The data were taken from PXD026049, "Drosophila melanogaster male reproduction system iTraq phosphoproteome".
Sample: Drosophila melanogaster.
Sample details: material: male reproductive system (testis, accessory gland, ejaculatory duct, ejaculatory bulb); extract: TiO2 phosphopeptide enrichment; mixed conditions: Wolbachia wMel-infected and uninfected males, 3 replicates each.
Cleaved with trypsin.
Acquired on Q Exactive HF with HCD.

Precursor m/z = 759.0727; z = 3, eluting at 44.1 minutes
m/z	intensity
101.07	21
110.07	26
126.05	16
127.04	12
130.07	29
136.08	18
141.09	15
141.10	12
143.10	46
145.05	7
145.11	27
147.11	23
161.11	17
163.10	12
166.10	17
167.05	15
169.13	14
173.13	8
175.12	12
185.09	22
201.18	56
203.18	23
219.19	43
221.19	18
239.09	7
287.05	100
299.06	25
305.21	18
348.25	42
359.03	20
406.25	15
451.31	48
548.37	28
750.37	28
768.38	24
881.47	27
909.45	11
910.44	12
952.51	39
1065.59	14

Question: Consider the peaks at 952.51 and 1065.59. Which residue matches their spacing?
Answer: They sit 113.08 apart, and that matches leucine or isoleucine (L/I) (residue mass 113.08).

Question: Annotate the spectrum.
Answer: 451.31 y1 +K(itraq8) | 909.45 y5 | 406.25 b1 +(itraq8)-T | 768.38 b4 +C(cam)TT | 881.47 b5 +L | 952.51 b6 +A | 1065.59 b7 +L | 750.37 b4-H2O | 305.21 tag ion

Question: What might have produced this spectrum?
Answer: (itraq8)-TC(cam)TTLALTTVDNNDK(itraq8)
How sure: 0.99
Competing matches: none

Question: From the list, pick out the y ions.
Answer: y1 and y5.

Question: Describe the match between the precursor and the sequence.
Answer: Since the calculated m/z is 759.0735, the error works out to -1.1 ppm.

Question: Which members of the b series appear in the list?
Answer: b1, b4, b5, b6 and b7.

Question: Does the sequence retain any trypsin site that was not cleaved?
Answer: Missed sites: 0.